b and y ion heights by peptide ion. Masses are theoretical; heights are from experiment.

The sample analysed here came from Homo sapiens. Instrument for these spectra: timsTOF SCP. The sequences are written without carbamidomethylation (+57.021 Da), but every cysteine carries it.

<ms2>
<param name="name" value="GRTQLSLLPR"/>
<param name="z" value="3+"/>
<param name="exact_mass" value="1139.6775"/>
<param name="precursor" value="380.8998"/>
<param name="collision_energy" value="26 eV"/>
<peakList>
<p x="272.172" intensity="0.830" ion="y2"/>
<p x="385.256" intensity="0.755" ion="y3"/>
<p x="443.236" intensity="0.762" ion="b4"/>
<p x="498.340" intensity="0.762" ion="y4"/>
<p x="556.320" intensity="0.782" ion="b5"/>
<p x="585.372" intensity="1.000" ion="y5"/>
<p x="643.352" intensity="0.653" ion="b6"/>
<p x="698.456" intensity="0.422" ion="y6"/>
<p x="756.436" intensity="0.816" ion="b7"/>
</peakList>
</ms2>

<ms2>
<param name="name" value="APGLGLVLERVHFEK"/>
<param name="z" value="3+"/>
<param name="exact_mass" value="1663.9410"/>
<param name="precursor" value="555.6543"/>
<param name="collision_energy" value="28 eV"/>
<peakList>
<p x="339.203" intensity="0.406" ion="b4"/>
<p x="408.230" intensity="0.855" ion="y6²⁺"/>
<p x="423.224" intensity="1.000" ion="y3"/>
<p x="472.751" intensity="0.210" ion="y7²⁺"/>
<p x="509.308" intensity="0.210" ion="b6"/>
<p x="578.827" intensity="0.797" ion="y9²⁺"/>
<p x="621.870" intensity="0.587" ion="b12²⁺"/>
<p x="635.369" intensity="0.870" ion="y10²⁺"/>
<p x="663.880" intensity="0.985" ion="y11²⁺"/>
<p x="720.422" intensity="0.906" ion="y12²⁺"/>
<p x="748.933" intensity="0.739" ion="y13²⁺"/>
<p x="797.459" intensity="0.515" ion="y14²⁺"/>
</peakList>
</ms2>

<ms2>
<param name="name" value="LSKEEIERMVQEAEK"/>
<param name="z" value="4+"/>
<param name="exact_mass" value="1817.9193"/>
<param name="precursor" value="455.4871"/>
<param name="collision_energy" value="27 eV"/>
<peakList>
<p x="476.235" intensity="0.691" ion="y4"/>
<p x="560.277" intensity="1.000" ion="y9²⁺"/>
<p x="604.294" intensity="0.700" ion="y5"/>
<p x="681.340" intensity="0.518" ion="y11²⁺"/>
<p x="703.362" intensity="0.754" ion="y6"/>
<p x="745.861" intensity="0.773" ion="y12²⁺"/>
</peakList>
</ms2>

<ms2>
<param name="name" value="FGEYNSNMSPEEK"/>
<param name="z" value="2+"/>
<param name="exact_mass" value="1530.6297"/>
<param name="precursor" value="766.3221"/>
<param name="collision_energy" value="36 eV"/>
<peakList>
<p x="276.155" intensity="0.483" ion="y2"/>
<p x="334.140" intensity="1.000" ion="b3"/>
<p x="405.198" intensity="0.475" ion="y3"/>
<p x="497.203" intensity="0.328" ion="b4"/>
<p x="502.251" intensity="0.618" ion="y4"/>
<p x="589.283" intensity="0.437" ion="y5"/>
<p x="611.246" intensity="0.391" ion="b5"/>
<p x="698.278" intensity="0.391" ion="b6"/>
<p x="720.323" intensity="0.151" ion="y6"/>
<p x="812.321" intensity="0.496" ion="b7"/>
<p x="834.366" intensity="0.407" ion="y7"/>
<p x="921.398" intensity="0.357" ion="y8"/>
<p x="943.361" intensity="0.315" ion="b8"/>
<p x="1030.393" intensity="0.412" ion="b9"/>
<p x="1035.441" intensity="0.202" ion="y9"/>
<p x="1198.505" intensity="0.210" ion="y10"/>
</peakList>
</ms2>

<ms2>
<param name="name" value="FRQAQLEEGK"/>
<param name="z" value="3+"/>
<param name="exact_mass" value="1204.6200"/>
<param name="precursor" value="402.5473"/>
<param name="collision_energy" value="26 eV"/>
<peakList>
<p x="252.140" intensity="1.000" ion="b4²⁺"/>
<p x="288.155" intensity="0.615" ion="y5²⁺"/>
<p x="304.177" intensity="0.521" ion="b2"/>
<p x="316.169" intensity="0.432" ion="b5²⁺"/>
<p x="333.177" intensity="0.337" ion="y3"/>
<p x="432.235" intensity="0.521" ion="b3"/>
<p x="462.219" intensity="0.970" ion="y4"/>
<p x="503.272" intensity="0.539" ion="b4"/>
<p x="575.304" intensity="0.663" ion="y5"/>
<p x="631.331" intensity="0.473" ion="b5"/>
</peakList>
</ms2>